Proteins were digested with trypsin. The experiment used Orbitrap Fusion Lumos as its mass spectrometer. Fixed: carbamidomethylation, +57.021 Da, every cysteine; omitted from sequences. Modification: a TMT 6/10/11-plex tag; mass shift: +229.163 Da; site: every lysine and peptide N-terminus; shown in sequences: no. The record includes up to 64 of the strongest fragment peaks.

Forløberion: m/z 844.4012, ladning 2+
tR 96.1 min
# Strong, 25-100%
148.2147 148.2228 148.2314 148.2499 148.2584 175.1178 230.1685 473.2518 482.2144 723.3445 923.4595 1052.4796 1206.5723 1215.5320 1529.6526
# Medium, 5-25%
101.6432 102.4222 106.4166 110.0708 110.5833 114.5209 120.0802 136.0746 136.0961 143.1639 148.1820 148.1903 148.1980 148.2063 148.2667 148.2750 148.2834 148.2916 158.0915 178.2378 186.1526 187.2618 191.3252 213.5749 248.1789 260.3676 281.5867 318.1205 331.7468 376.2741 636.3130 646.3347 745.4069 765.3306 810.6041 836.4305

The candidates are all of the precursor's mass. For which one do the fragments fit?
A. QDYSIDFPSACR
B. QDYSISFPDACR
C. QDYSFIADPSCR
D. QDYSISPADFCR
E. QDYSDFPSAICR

D, peptide QDYSISPADFCR.

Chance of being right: 99%
Fragment ions: 120.0802 immonium F, 136.0746 immonium Y, 158.0915 y1-NH3, 175.1178 y1, 230.1685 intact tag, 318.1205 y2-NH3, 473.2518 b2, 482.2144 y3, 636.3130 b3, 723.3445 b4, 765.3306 y6, 836.4305 b5, 923.4595 b6, 1052.4796 y9, 1206.5723 b9, 1215.5320 y10